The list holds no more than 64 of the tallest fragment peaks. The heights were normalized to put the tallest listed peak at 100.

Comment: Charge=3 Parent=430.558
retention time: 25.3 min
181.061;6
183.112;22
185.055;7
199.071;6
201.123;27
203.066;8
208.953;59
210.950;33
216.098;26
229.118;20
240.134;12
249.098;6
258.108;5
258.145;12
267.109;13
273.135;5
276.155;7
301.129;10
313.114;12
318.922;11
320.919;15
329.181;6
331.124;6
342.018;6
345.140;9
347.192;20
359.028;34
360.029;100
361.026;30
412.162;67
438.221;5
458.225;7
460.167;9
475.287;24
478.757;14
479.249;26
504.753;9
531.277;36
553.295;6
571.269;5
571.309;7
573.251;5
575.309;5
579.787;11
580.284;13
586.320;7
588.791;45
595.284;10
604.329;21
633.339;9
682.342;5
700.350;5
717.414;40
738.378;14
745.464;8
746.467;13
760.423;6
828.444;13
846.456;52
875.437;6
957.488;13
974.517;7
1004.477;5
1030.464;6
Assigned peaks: 276.16 y2, 347.19 y3, 475.29 y4, 604.33 y5, 717.41 y6, 846.46 y7, 974.52 y8, 531.28 y9++, 588.79 y10++, 229.12 b2, 573.25 b5, 258.15 y2-H2O, 329.18 y3-H2O, 586.32 y5-H2O, 828.44 y7-H2O, 957.49 y8-NH3, 478.76 y8-H2O++, 479.25 y8-NH3++, 579.79 y10-H2O++, 201.12 a2, 313.11 internal-DSQ-H2O, 331.12 internal-DSQ, 345.14 internal-SQE, 458.23 internal-SQEL, 460.17 internal-DSQE, 580.28 y10-H2O++ 13C
Call: LDSQELEKAEK, 99%
Chemical formula: C54H92N14O22
Calculated mass: 1288.6511 Da
Cleavages seen: 9 of 10
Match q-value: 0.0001
Organism: Chaetomium thermophilum
Observed mass: 1288.652 Da

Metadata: Sample origin: Thermochaetoides thermophila. Mitochondrial complex I was purified from the thermophilic fungus Chaetomium thermophilum for a cryo-EM structure study. A single proteomic run checks the protein composition of the purified complex. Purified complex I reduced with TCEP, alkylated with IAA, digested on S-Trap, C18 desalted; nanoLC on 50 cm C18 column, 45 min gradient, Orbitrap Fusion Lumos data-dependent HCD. Sample conditions: material: purified mitochondrial complex I. Protease for the digest: trypsin. Spectra were recorded on Orbitrap Fusion Lumos using HCD fragmentation.